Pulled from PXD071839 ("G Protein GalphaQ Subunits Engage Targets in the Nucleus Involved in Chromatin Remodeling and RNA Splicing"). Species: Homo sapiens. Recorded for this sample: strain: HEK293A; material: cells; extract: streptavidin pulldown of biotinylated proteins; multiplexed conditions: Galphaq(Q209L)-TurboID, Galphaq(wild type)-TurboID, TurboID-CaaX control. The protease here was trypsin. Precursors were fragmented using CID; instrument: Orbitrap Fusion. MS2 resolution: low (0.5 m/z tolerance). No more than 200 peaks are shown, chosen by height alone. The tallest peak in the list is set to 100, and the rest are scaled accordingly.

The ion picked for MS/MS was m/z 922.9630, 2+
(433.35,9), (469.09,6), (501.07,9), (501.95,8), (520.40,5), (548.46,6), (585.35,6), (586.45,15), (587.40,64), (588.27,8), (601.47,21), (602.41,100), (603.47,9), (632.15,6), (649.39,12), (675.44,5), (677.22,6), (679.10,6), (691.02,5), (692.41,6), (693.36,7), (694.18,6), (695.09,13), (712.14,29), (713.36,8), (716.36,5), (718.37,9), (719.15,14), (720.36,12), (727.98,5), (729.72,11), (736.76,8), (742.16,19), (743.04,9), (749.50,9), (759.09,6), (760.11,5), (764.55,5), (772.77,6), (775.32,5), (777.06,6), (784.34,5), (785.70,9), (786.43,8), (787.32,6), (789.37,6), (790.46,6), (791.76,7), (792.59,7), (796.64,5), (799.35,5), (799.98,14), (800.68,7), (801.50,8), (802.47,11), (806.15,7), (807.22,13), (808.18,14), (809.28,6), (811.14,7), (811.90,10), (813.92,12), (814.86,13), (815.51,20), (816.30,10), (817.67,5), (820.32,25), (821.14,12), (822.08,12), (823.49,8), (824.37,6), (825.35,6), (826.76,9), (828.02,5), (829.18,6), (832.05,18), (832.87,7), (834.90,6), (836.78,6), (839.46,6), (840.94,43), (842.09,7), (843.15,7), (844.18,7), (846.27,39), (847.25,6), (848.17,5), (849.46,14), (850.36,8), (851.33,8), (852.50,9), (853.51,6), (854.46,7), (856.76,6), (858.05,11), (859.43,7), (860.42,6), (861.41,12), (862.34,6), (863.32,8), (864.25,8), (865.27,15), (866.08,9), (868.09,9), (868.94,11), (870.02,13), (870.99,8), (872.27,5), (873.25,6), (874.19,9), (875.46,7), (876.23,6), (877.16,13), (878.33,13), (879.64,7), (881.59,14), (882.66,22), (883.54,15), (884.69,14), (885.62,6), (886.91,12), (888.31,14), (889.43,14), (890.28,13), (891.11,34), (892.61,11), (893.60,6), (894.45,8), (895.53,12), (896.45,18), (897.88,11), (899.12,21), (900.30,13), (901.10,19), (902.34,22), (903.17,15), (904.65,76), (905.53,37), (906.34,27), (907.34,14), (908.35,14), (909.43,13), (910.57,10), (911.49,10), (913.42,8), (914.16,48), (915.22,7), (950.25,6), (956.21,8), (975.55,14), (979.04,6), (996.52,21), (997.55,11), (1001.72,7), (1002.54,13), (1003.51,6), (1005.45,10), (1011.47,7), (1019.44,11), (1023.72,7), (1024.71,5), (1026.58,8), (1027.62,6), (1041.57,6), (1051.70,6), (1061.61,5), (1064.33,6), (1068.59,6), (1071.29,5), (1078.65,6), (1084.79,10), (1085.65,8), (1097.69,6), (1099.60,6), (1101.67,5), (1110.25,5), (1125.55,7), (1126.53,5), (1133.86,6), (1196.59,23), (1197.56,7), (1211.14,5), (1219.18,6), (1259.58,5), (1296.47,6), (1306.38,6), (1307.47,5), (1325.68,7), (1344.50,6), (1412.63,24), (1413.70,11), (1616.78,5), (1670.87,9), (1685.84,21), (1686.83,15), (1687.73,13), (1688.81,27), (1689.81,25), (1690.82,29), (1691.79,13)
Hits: {"[TMTpro]-QSEAESC[Carbamidomethyl]YINIAR": 0.90}
Molecular formula: C71[13C]7H126N20[15N]2O27S; Calculated monoisotopic mass: 1843.9059 Da; Mass error: +3.0 ppm; Explained intensity: 11%; Bond coverage: 8 of 12; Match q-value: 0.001; Protein: Tyrosine-protein phosphatase non-receptor type 3 (PTPN3, P26045); Taxon: Homo sapiens; Precursor neutral mass: 1843.911 Da; Order not shown by the fragments: S6-C7, I9-A12
Fragment ions: {"433.35": "b1", "520.40": "b2", "586.45": "y5", "649.39": "b3", "692.41": "a4", "749.50": "y6", "849.46": "b5", "850.36": "b5 13C", "914.16": "p-H2O++", "996.52": "y8", "997.55": "y8 13C", "1125.55": "y9", "1126.53": "y9 13C", "1196.59": "y10", "1197.56": "y10 13C", "1259.58": "b8", "1325.68": "y11", "1412.63": "y12", "1413.70": "y12 13C", "1670.87": "b12"}